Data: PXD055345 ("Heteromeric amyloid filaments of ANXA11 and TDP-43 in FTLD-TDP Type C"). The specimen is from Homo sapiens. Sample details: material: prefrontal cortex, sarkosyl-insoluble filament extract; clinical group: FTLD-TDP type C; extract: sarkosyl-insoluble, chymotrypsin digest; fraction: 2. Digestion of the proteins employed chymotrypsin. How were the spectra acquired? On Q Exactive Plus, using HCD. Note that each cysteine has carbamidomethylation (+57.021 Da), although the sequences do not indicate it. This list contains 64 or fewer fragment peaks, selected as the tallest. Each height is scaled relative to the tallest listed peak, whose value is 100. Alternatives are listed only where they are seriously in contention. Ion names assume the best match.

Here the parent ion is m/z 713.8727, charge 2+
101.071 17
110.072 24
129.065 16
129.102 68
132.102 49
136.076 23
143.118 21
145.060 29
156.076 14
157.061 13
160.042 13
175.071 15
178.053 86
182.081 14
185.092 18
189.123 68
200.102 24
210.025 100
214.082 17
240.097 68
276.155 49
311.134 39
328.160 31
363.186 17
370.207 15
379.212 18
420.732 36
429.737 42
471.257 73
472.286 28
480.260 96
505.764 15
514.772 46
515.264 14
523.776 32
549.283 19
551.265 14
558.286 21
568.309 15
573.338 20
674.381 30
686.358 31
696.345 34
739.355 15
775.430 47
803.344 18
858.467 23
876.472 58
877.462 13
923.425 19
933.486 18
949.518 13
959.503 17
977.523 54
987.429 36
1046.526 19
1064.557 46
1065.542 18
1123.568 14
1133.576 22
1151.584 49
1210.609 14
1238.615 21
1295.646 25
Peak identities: 132.102 [y1], 189.123 [y2], 276.155 [y3], 363.186 [y4], 551.265 [y6], 472.286 [b4], 573.338 [b5], 674.381 [b6], 775.430 [b7], 876.472 [b8], 977.523 [b9], 1064.557 [b10], 1151.584 [b11], 1238.615 [b12], 1295.646 [b13], 379.212 [b7-H2O(2+)], 858.467 [b8-H2O], 429.737 [b8-H2O(2+)], 959.503 [b9-H2O], 480.260 [b9-H2O(2+)], 523.776 [b10-H2O(2+)], 1133.576 [b11-H2O], 145.060 [int SG], 157.061 [int SS-H2O], 175.071 [int SS]
Best hit: RTTITTTTTSSSGL (prob. 99%)
Mods: none; Chemical formula: C57H103N17O25; Theoretical neutral mass: 1425.7311 Da; Intensity explained: 44%; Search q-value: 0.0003; Protein match: Myeloid-associated differentiation marker (MYADM, Q96S97); Position in protein: 7-20; Taxon: Homo sapiens; Peptide ends: one end was not made by the enzyme